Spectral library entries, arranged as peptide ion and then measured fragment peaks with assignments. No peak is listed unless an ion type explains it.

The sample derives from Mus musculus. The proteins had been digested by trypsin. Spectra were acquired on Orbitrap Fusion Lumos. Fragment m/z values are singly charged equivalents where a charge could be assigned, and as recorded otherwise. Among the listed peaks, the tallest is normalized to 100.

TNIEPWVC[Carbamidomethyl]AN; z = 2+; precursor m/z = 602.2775
133.043 27 immonium C(cam)
133.061 62 y1+
159.092 69 immonium W
187.071 20 y2-NH3+
204.099 31 y2+
216.098 100 b2+
329.183 37 b3+
364.129 53 y3+
383.209 38 int(PWV)
458.231 20 b4+
741.356 40 b6+
746.333 36 y6+
840.414 18 b7+
Confidence: 0.99

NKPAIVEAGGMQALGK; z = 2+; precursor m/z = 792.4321
169.097 18 int(PA)
204.134 12 y2+
226.118 28 b2-NH3+
243.145 10 b2+
282.182 14 int(PAI)
393.228 17 b4-H2O+
581.334 9 int(PAIVEA)
671.363 13 y14++
704.384 9 y7+
735.403 6 y15++
761.396 23 y8+
832.436 29 y9+
961.481 35 y10+
1060.549 40 y11+
1173.637 11 y12+
1244.651 7 y13+
1341.721 100 y14+
Confidence: 0.99